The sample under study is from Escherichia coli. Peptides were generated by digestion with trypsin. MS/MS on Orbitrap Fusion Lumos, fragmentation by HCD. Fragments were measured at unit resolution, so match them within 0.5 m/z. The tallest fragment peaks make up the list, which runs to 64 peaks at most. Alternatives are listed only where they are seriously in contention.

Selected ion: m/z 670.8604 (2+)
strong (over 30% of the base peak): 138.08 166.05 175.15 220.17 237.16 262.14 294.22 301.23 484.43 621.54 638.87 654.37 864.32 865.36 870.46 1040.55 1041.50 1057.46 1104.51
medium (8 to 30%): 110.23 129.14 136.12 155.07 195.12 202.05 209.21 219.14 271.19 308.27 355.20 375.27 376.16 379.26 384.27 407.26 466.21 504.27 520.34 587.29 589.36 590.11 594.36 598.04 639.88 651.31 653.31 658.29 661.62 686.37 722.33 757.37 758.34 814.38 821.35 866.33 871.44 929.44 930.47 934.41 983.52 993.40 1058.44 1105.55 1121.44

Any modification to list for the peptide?
Yes, as follows: oxidation on M9.

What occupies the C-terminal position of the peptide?
Arginine, written R.

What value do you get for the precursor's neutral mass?
It is 1339.706 Da, since (m/z − 1.00728) × 2 gives that value.

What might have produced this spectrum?
1) VHGLLVQSM[+15.9949]ANR - very high, 99%

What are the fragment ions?
110.23 -> imm H; 175.15 -> y1; 209.21 -> a2; 219.14 -> b2-H2O; 237.16 -> b2; 271.19 -> y2-H2O; 294.22 -> b3; 379.26 -> a4; 407.26 -> b4; 520.34 -> b5; 594.36 -> y5; 621.54 -> y11++; 722.33 -> y6; 821.35 -> y7; 934.41 -> y8; 1104.51 -> y10; 1105.55 -> y10 isotope

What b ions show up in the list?
b2, b3, b4 and b5.